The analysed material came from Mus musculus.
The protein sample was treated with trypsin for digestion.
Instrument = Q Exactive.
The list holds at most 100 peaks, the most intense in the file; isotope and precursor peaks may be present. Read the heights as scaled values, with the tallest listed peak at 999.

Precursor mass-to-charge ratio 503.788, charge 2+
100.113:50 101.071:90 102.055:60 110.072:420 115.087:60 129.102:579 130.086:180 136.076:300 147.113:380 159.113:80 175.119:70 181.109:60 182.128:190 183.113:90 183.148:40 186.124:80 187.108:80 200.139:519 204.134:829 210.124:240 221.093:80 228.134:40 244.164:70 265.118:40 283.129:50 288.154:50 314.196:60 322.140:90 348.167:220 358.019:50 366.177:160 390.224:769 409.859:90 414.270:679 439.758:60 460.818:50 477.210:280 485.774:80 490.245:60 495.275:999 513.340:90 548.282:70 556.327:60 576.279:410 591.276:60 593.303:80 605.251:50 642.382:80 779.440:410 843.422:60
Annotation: y1 +K (147.113), y2 +G (204.134), y4 +PL (414.270), y5 +V (513.340), y6 +E (642.382), y7 +H (779.440), y7(2+) (390.224), y8(2+) +V (439.758), b2 +QV (228.134), b5 +HEV (593.303), y1-H2O (129.102), y1-NH3 (130.086), y2-H2O (186.124), y2-NH3 (187.108), b2-H2O (210.124), b3-NH3 (348.167), b4-NH3 (477.210), b5-NH3 (576.279), a1 (101.071), a2 (200.139), precursor-NH3(2+) (495.275), internal-VHE (366.177), immonium E (102.055), immonium H (110.072)
Sequences that fit:
* QVHEVPLGK	0.99
Molecular formula: C45H75N13O13; Share of listed intensity explained: 79%; Protein: Echinoderm microtubule-associated protein-like 6 (Eml6, Q5SQM0); Protein positions: 1840-1848; Precursor neutral mass: 1005.561 Da